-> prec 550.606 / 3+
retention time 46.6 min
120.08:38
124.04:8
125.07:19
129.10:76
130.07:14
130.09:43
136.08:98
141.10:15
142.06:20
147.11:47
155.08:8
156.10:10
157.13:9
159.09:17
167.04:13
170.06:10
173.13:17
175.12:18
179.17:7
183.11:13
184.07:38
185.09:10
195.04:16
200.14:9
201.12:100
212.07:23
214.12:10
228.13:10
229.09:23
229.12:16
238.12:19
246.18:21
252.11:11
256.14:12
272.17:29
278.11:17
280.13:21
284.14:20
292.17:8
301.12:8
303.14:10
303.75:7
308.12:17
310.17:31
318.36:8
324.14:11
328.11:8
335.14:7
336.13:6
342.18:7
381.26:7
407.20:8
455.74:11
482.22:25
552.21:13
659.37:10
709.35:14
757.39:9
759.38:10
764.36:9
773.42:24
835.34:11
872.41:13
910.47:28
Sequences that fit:
- NNLDPWHNGNELVK, confident
Formula: C72H108N22O23
Share of listed intensity explained: 28%
Backbone bonds with an ion: 7 of 13
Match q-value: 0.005
Neutral mass: 1648.796 Da
Order not shown by the fragments: D4-W6, G9-L12
Fragment annotation:
mz,ion
129.10,y1-18
147.11,y1
130.09,y1-17
910.47,y8
773.42,y7
212.07,b2-17
229.09,b2
246.18,y2
159.09,imm(W)
455.74,y8^2
759.38,y13-18^2
659.37,y6
342.18,b3

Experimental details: Sample conditions: material: conidial surface peptides (trypsin shaving); medium: potato dextrose agar. Protease: trypsin. MS used: Q Exactive HF.